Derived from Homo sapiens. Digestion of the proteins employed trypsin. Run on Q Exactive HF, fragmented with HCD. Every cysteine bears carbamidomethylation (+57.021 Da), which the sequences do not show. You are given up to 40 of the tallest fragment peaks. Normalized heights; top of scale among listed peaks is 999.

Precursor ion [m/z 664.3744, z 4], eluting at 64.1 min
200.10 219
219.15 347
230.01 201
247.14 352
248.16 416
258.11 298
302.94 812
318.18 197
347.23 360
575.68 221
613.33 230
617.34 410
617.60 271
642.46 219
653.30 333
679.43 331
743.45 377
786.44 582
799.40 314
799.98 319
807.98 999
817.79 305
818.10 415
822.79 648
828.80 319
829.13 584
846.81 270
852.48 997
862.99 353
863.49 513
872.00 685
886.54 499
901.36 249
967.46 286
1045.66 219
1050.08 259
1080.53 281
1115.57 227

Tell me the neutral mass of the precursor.
2653.468 Da, where the mass equals 4 times (m/z − 1.00728).

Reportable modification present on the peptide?
No, nothing to report.

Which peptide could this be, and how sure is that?
VAQEKDQLQEQLQALKESLKVTK
Reliability: almost certain
Alternative assignments: nothing close

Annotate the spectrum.
200.10 internal-AQ; 248.16 y2+; 258.11 internal-QE; 347.23 y3+; 679.43 y12++; 743.45 y13++; 799.40 b7+; 807.98 y14++; 828.80 y21+++; 829.13 y21+++ 13C; 852.48 y22+++; 862.99 y15-H2O++; 863.49 y15-NH3++; 872.00 y15++; 1045.66 y9+; 1050.08 y18++